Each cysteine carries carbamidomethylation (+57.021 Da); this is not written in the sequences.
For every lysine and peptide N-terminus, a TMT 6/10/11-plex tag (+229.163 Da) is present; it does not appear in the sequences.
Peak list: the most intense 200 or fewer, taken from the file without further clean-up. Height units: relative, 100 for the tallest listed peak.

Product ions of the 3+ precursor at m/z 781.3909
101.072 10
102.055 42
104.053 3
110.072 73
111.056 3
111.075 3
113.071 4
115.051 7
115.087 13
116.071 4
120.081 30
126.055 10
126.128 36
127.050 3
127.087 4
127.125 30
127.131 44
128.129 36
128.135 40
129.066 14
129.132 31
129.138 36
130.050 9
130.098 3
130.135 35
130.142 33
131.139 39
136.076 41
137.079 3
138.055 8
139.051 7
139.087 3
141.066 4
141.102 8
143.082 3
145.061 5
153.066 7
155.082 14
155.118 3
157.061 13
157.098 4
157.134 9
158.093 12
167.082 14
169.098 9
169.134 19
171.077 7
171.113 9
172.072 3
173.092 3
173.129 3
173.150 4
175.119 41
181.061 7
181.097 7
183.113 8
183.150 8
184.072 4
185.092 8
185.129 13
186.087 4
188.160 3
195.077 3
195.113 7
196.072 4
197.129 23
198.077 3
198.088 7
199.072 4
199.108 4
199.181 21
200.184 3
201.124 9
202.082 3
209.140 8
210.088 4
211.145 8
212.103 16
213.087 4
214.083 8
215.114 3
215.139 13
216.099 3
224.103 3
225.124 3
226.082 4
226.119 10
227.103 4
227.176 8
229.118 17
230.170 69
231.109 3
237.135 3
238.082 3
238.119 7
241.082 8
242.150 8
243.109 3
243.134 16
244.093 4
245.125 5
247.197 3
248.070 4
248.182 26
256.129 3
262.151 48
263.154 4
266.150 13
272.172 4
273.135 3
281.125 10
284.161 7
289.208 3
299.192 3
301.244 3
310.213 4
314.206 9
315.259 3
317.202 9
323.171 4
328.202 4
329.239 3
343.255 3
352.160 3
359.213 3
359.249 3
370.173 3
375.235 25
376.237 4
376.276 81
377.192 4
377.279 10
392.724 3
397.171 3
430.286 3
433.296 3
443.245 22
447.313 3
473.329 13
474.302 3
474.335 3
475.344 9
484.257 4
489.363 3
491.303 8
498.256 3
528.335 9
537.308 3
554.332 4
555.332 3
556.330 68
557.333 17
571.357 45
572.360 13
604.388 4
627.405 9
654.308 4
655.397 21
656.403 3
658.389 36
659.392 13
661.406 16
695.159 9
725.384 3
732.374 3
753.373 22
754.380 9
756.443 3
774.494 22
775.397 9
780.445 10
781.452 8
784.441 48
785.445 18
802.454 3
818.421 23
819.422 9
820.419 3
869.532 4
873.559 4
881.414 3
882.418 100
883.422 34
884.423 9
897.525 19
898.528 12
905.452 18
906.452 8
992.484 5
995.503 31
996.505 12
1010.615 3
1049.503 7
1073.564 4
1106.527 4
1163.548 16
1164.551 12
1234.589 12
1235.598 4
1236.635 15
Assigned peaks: b6 = 882.418, whole tag = 230.170, b4-H3PO4 = 556.330, y2 = 262.151, b6-H3PO4 = 784.441, y5 = 571.357, reporter = 127.131, imm E = 102.055, y1 = 175.119, reporter = 128.135, reporter = 131.139, reporter = 129.138, reporter = 126.128, reporter = 128.129, y6 = 658.389, reporter = 130.135, b6 isotope = 883.422, reporter = 130.142, reporter = 129.132, b7 = 995.503, reporter = 127.125, y3 = 375.235, int PV = 197.129, y7 = 818.421, b3-H3PO4 = 443.245, b5 = 753.373, b5-H3PO4 = 655.397, int LI-CO = 199.181, int PV-CO = 169.134, b7-H3PO4 = 897.525, b6-H3PO4 isotope = 785.445, y8 = 905.452, b4-H3PO4 isotope = 557.333, int VE = 229.118, int EL = 243.134, y12 = 1163.548, b10 = 1236.635, int SP-H2O = 167.082, int AG = 129.066, int EL-CO = 215.139, y5 isotope = 572.360, y6 isotope = 659.392, int IA = 185.129, int SPV-H2O = 266.150, y12 isotope = 1164.551, b7-H3PO4 isotope = 898.528, y1-NH3 = 158.093, b7 isotope = 996.505, y13 = 1234.589, int AG-CO = 101.072, b5 isotope = 754.380, int IA-CO = 157.134, y7 isotope = 819.422, b6 2nd isotope = 884.423, b1 = 317.202, int LS = 201.124, int LI = 227.176, int SP = 185.092, int LS-H2O = 183.113, int IAG = 242.150, y8 isotope = 906.452, int GG = 115.051, y10 = 1049.503, int SPV = 284.161, int GS = 145.061, y9 = 992.484, y2-NH3 = 245.125, y5-NH3 = 554.332, int SC = 248.070, int AGG = 186.087, y3 isotope = 376.237, int SP-CO = 157.098, y2 isotope = 263.154, int PVL = 310.213, y13 isotope = 1235.598, int GGS-H2O = 184.072, b4 = 654.308, y11 = 1106.527, int GS-H2O = 127.050, y5-NH3 isotope = 555.332, b8-H3PO4 = 1010.615, a5 = 725.384, int AGGG = 243.109, b5-H3PO4 isotope = 656.403, int GGS = 202.082, int LI-CO isotope = 200.184, int EL-H2O = 225.124, int GGG = 172.072, a1 = 289.208, y4 = 474.302, int LS-CO = 173.129, y7 2nd isotope = 820.419
Likeliest peptide: SGS(ph)IVELIAGGGSSCSPVLSR (99%)
Modified residues: phosphorylation on S3
Chemical formula: C92[13C]4H166N26[15N]O36PS
Precursor error: -1.8 ppm
Source protein: Huntingtin (HTT, P42858)
Position in protein: 417-437
Organism: Homo sapiens
Residues the ladder does not order: G2-I4

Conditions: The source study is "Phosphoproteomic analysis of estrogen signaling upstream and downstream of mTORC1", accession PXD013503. Species of origin: Homo sapiens. Experimental condition: strain: MCF-7; material: cells; mixed conditions: estrogen; estrogen plus rapamycin. For these measurements the instrument was Q Exactive.